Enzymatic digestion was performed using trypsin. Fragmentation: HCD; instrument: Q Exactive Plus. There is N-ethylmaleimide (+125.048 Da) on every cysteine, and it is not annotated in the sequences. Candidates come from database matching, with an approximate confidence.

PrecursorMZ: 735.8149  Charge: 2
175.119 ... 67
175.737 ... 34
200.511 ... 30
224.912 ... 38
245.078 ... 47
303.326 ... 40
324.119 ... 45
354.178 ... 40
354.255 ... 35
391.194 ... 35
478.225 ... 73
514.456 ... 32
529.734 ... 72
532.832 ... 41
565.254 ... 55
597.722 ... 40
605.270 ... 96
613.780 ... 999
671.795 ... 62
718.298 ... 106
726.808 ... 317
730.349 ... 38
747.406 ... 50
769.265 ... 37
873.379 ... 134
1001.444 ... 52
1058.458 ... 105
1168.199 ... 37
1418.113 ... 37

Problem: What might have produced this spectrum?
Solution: EDPAGQSNGHSSER (prob. 0.99)

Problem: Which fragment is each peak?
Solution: 175.119 (y1), 245.078 (b2), 324.119 (b3-H2O), 354.178 (internal-PAGQ), 391.194 (y3), 478.225 (y4), 529.734 (y10(2+)), 565.254 (y11(2+)), 605.270 (y12-NH3(2+)), 613.780 (y12(2+)), 726.808 (precursor-H2O(2+)), 873.379 (y8), 1001.444 (y9), 1058.458 (y10)

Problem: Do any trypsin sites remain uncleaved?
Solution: None present.

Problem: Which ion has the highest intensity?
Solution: Assignment for m/z 613.780: y12(2+), i.e. the last 12 residues (PAGQSNGHSSER), charge 2+.

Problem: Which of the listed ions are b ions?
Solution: b2.

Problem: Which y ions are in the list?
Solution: y1, y3, y4, y8, y9, y10, y11 and y12.